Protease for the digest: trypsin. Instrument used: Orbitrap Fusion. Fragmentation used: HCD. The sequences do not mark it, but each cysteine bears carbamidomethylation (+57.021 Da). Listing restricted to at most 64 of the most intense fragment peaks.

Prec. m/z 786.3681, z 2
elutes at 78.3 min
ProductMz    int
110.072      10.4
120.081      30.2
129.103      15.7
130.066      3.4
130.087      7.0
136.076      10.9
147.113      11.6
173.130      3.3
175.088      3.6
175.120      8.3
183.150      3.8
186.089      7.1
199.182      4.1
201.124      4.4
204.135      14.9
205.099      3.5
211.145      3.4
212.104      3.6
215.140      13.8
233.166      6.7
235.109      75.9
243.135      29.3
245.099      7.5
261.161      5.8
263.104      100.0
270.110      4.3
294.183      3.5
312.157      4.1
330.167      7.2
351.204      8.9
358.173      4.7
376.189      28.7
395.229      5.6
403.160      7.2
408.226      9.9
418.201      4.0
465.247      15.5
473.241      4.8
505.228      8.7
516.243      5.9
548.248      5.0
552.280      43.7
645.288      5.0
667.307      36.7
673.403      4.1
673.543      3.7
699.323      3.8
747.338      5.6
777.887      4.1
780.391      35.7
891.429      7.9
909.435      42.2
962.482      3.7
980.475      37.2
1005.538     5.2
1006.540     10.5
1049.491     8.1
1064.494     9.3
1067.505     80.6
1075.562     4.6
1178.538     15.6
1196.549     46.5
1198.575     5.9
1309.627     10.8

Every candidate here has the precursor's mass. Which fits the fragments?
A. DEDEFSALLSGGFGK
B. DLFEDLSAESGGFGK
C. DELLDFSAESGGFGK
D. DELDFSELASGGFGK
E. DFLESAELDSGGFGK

E, sequence DFLESAELDSGGFGK.

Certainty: 99%
Fragment assignments: 147.113: y1+ +K | 204.135: y2+ +G | 351.204: y3+ +F | 408.226: y4+ +G | 465.247: y5+ +G | 552.280: y6+ +S | 667.307: y7+ +D | 780.391: y8+ +L | 909.435: y9+ +E | 980.475: y10+ +A | 1067.505: y11+ +S | 1196.549: y12+ +E | 1309.627: y13+ +L | 263.104: b2+ +DF | 376.189: b3+ +L | 505.228: b4+ +E | 129.103: y1-H2O+ | 130.087: y1-NH3+ | 891.429: y9-H2O+ | 1049.491: y11-H2O+ | 1178.538: y12-H2O+ | 645.288: b6-H2O+ | 235.109: a2+ | 205.099: internal-GF | 215.140: internal-LE-CO | 233.166: internal-FL-CO | 243.135: internal-LE | 261.161: internal-FL | 312.157: internal-LES-H2O | 330.167: internal-LES | 120.081: immonium F